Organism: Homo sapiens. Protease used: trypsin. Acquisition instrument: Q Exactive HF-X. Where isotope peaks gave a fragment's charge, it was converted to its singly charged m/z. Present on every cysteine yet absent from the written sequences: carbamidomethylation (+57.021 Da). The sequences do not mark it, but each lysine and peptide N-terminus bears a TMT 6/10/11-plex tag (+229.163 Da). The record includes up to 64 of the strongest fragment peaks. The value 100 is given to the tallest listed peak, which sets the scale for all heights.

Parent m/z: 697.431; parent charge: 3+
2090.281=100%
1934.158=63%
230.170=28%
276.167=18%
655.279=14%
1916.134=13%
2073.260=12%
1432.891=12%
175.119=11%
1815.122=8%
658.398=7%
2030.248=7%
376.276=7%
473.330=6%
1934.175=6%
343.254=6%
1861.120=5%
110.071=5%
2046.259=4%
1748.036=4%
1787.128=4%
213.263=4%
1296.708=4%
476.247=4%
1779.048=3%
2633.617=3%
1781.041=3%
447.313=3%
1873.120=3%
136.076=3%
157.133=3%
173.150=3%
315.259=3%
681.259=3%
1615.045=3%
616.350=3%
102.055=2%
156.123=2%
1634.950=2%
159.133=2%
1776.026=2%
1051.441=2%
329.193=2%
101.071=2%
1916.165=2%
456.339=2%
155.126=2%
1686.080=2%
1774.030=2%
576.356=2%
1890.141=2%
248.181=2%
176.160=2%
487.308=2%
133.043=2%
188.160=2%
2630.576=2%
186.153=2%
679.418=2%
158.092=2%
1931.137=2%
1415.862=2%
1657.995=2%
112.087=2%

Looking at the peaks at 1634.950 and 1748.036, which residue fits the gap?
Delta = 113.086; match: leucine or isoleucine (L/I) (residue mass 113.084).

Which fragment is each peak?
102.055 is imm E, 112.087 is imm R-NH3, 158.092 is y1-NH3, 175.119 is y1, 230.170 is tag ion, 276.167 is y2, 315.259 is a1, 343.254 is b1, 456.339 is b2, 476.247 is y4, 658.398 is b4, 1415.862 is y8-NH3, 1432.891 is y8, 1615.045 is b8, 1634.950 is y10, 1686.080 is b9, 1748.036 is y11, 1787.128 is a10, 1815.122 is b10, 1916.165 is b11, 2090.281 is p

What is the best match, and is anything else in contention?
1) LLSDKLKEAETR (firm)